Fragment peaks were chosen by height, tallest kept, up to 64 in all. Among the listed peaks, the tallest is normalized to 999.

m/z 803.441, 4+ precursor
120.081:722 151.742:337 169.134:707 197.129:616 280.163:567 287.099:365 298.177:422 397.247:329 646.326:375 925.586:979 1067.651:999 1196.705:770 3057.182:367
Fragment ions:
imm F: 120.081
internal-PV-CO: 169.134
internal-PV: 197.129
internal-NGD: 287.099
internal-PVT: 298.177
internal-PVTV: 397.247
b6: 646.326
y8: 925.586
y10: 1067.651
y11: 1196.705
Candidates, best first:
- IGM(+15.99)TQVFAENGDLIPVTVIEAAPNVVLQKK [possible]

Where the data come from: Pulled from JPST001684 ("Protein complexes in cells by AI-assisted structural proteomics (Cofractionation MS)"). Sample from Bacillus subtilis subsp. subtilis str. 168. Sample conditions: strain: 168. The protein sample was treated with trypsin for digestion. Instrument = Q Exactive.